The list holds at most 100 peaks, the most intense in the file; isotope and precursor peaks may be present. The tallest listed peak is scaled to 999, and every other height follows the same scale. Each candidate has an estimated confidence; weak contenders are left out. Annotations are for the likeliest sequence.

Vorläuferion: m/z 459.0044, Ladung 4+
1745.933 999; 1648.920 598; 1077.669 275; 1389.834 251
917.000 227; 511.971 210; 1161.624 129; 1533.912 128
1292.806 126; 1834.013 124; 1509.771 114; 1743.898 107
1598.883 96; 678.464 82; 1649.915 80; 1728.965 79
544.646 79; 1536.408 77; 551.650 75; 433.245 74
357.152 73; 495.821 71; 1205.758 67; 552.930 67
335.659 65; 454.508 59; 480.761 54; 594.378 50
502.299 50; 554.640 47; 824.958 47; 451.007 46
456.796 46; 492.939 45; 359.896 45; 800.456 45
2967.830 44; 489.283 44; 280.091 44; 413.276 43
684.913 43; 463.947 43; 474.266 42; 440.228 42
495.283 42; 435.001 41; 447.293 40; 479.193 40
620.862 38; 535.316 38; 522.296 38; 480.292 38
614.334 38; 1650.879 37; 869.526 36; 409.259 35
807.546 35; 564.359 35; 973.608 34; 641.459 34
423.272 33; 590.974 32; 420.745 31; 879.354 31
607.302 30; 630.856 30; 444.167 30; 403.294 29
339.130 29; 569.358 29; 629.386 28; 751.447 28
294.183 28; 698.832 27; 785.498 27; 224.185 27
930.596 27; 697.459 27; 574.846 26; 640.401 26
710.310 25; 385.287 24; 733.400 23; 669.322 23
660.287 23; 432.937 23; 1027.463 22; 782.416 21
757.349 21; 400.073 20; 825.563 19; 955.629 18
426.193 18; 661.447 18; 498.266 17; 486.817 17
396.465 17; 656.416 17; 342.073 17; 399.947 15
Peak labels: 294.183: y2, 339.130: b4-H2O, 357.152: b4, 359.896: y9+++, 385.287: int(KKK), 444.167: b5, 447.293: y7++, 454.508: prec-H2O++++, 463.947: y12+++, 486.817: y8-H2O++, 495.821: y8++, 511.971: y14+++, 594.378: y10-H2O++, 661.447: y5-NH3, 678.464: y5, 697.459: int(PSKKKK), 824.958: y15++, 917.000: prec++, 973.608: y8-NH3, 1027.463: b11, 1077.669: y9, 1205.758: y10, 1292.806: y11, 1389.834: y12, 1533.912: y14, 1648.920: y15, 1649.915: y15 isotope, 1650.879: b16-NH3, 1728.965: y16-NH3, 1745.933: y16
Possible sequences:
* SPDGSPSKSPSKKKKKF: near certain
Modified residues: none
Molecular formula: C81H137N23O25
Theoretical neutral mass: 1832.0156 Da
Error: -14.8 ppm
Backbone bonds with an ion: 13 of 16
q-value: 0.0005
Organism: Rattus norvegicus
Measured neutral mass: 1831.988 Da
Order not fixed by the main ion series: K16-F17

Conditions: Source species: Rattus norvegicus. Sample details: material: striatal slice releasate; extract: C18 microbead capture. No protease was used to prepare these peptides. Mass spectrometer: timsTOF Pro 2.